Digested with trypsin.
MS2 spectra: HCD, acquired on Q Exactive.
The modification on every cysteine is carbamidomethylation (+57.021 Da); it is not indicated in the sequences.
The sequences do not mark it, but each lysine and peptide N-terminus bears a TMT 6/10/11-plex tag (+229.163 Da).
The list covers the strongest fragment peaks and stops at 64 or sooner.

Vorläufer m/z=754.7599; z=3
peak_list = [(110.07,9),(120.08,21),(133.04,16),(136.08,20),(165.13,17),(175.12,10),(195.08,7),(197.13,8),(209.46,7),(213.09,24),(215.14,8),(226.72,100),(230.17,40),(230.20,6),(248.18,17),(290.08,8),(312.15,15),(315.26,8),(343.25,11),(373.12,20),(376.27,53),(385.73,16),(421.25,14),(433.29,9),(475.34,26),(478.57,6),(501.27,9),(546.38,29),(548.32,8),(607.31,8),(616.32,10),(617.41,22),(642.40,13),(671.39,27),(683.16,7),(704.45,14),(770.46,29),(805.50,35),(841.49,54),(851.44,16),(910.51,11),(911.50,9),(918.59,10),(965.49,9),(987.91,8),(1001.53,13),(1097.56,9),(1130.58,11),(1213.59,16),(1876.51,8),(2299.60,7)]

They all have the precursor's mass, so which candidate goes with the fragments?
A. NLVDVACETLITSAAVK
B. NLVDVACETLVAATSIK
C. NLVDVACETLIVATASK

Which one? A, NLVDVACETLITSAAVK. Matches among the b and y ions: 12 for A, 7 for B and 8 for C.

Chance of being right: 0.98
Interpreted peaks:
376.27  y1
475.34  y2
546.38  y3
617.41  y4
704.45  y5
805.50  y6
918.59  y7
671.39  b4
770.46  b5
841.49  b6
1001.53  b7
1130.58  b8
1213.59  b9-H2O
133.04  imm. C(cam)
230.17  tag ion